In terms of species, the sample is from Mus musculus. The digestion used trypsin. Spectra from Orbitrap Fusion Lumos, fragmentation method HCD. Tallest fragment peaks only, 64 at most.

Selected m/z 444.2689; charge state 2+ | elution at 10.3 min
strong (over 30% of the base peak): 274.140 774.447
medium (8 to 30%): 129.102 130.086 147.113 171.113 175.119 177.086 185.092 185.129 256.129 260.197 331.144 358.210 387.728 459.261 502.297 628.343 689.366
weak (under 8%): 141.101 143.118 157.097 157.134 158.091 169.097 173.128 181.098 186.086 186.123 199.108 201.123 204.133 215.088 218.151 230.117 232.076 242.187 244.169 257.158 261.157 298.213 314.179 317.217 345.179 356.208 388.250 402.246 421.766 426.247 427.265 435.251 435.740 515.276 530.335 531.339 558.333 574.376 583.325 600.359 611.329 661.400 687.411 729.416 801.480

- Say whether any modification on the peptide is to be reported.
  Affirmative: carbamidomethylation on K3.

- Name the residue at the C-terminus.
  Lysine (K)

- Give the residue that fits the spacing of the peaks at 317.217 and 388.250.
  The residue matching the gap of 71.033 is alanine (A), residue mass 71.037.

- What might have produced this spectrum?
  ISK[+57.0215]NAGLK
Est. probability: 0.90
Alternatives: none in contention

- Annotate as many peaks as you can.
  129.102 y1-H2O | 130.086 y1-NH3 | 147.113 y1 | 173.128 a2 | 201.123 b2 | 242.187 y2-H2O | 260.197 y2 | 317.217 y3 | 387.728 y7^2+ | 388.250 y4 | 502.297 y5 | 628.343 b6 | 687.411 y6 | 774.447 y7

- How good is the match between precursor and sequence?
  That is an error of -0.4 ppm, since the calculated m/z is 444.2691.